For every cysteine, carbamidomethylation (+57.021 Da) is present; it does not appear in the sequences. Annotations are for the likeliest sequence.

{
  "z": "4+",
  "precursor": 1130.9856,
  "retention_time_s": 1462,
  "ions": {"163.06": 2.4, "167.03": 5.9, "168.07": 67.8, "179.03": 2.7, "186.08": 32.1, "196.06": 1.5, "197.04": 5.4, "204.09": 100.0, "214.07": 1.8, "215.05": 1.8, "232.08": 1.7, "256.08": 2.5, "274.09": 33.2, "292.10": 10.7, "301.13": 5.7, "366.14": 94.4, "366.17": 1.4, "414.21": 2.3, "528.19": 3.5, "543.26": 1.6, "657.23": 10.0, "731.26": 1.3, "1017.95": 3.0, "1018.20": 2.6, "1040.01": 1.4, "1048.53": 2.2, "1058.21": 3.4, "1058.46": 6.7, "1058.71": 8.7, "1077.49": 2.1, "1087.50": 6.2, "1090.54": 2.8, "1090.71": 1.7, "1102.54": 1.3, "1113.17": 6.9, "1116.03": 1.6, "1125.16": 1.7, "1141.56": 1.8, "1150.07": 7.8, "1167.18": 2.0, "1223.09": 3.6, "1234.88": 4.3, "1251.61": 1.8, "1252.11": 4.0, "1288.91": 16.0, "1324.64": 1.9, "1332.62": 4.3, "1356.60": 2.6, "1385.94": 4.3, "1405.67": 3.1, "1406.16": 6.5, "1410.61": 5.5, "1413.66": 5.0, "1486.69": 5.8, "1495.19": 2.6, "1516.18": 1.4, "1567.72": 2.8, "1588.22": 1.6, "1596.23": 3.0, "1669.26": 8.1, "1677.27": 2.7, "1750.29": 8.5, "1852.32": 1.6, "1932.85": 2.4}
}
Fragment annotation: nothing assigned
Sequences that fit: unknown

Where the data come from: The digest was prepared with trypsin. For these spectra the fragmentation method was HCD.